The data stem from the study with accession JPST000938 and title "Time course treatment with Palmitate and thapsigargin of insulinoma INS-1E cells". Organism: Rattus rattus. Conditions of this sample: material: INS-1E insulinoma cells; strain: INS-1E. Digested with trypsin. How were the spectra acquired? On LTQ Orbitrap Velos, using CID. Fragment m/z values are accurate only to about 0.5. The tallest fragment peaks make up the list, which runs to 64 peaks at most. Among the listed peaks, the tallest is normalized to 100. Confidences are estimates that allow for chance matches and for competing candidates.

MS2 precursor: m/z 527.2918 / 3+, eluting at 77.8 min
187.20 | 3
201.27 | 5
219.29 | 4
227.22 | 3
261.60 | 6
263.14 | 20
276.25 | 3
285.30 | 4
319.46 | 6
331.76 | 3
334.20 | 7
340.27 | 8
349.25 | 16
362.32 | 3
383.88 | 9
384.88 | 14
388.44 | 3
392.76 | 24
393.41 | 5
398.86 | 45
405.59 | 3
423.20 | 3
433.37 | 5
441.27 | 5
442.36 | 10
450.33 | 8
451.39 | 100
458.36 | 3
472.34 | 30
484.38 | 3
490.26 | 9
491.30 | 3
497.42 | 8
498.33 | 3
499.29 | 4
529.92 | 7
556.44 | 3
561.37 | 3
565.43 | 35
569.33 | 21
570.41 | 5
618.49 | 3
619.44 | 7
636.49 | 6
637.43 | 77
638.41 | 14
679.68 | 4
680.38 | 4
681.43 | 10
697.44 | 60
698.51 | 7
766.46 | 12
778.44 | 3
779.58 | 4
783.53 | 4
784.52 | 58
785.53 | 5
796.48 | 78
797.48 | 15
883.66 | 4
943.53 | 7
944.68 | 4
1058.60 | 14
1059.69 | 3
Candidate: [+304.2054]-HQQSPC[+57.0215]SK[+304.2054] - 0.40 / something unlisted - 0.60
Observed mass: 1578.854 Da
Fragment annotation: 451.39 y1, 393.41 b4(2+), 565.43 b7(2+), 681.43 b3-NH3 or y3-NH3